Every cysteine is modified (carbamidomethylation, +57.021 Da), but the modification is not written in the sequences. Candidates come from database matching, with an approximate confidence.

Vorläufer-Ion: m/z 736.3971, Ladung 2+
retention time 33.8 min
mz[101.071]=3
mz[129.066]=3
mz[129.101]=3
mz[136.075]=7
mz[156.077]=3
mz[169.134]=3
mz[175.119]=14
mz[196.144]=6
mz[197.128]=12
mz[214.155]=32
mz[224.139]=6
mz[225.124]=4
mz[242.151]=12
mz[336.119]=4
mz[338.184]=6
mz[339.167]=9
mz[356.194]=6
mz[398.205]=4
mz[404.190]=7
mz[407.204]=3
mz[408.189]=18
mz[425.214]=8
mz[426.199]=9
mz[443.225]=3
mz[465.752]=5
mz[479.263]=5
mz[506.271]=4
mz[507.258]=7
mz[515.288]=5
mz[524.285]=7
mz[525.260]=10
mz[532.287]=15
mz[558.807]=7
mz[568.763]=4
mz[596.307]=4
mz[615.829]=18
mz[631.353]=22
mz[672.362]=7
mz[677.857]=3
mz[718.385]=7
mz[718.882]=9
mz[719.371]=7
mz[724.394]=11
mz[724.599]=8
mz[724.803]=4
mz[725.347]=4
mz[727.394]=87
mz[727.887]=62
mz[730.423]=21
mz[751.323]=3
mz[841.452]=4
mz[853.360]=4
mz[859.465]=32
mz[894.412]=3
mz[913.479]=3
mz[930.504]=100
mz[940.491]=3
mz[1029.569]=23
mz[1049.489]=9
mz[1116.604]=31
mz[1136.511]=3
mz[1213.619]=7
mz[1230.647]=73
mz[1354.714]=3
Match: QINSVAEVVKNDR (prob. 99%)
Mods: none
Chemical formula: C61H106N20O22
Calculated mass: 1470.7791 Da
Precursor error: +0.4 ppm
Bond coverage: 11 of 12
Order taken from the database: N11-D12
Peak annotations: a(1) at 101.07, y(1) at 175.12, a(2) at 214.16, b(2)-H2O at 224.14, b(2)-NH3 at 225.12, b(2) at 242.15, b(3)-H2O at 338.18, b(3)-NH3 at 339.17, b(3) at 356.19, y(3) at 404.19, b(4)-H2O at 425.21, b(4)-NH3 at 426.20, b(4) at 443.23, y(8)++ at 465.75, y(9)++ at 515.29, b(5)-H2O at 524.29, y(4) at 532.29, y(10)++ at 558.81, b(6)-NH3 at 596.31, y(11)++ at 615.83, y(5) at 631.35, y(12)++ at 672.36, b(7)-NH3 at 725.35, precursor-H2O++ at 727.39, precursor-NH3++ at 727.89, y(6) at 730.42, b(8) at 841.45, y(7) at 859.47, y(8)-NH3 at 913.48, y(8) at 930.50, y(9) at 1029.57, y(10) at 1116.60, y(11)-NH3 at 1213.62, y(11) at 1230.65

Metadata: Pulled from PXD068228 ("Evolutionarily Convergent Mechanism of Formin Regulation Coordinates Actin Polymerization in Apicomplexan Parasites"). Organism(s): Toxoplasma gondii ME49. The sample: strain: ME49; extract: in-gel tryptic digest. Peptides were generated by digestion with trypsin. Analysis was carried out on Orbitrap Eclipse.